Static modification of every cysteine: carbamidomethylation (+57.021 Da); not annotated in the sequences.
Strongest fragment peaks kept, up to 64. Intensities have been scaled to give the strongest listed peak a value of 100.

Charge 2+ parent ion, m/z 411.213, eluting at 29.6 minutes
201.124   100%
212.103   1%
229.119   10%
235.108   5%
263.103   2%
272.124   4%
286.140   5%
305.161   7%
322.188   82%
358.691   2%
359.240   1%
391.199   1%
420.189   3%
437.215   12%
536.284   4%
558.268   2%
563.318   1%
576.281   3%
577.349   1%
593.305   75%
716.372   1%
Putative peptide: DLGVDFR [0.99]
Modified residues: none
Matched intensity: 96%
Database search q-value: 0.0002
Protein match: Basic juvenile hormone-suppressible protein 2-like (LOC113516016, A0A6J1WMG8)
Residues whose order the peaks leave open: D1-L2, F6-R7
Fragment assignments: 201.12 a2, 322.19 y2, 593.31 y5, 437.22 y3, 229.12 b2, 305.16 y2-NH3, 286.14 b3, 235.11 internal DF-CO, 536.28 y4, 272.12 internal GVD, 420.19 y3-NH3, 576.28 y5-NH3, 263.10 internal DF

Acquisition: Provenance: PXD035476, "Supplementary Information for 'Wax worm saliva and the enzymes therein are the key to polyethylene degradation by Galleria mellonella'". Material from Galleria mellonella was analysed. Sample conditions: material: saliva; time: larva; medium: beeswax. The sample was digested using trypsin. Instrument: Q Exactive HF.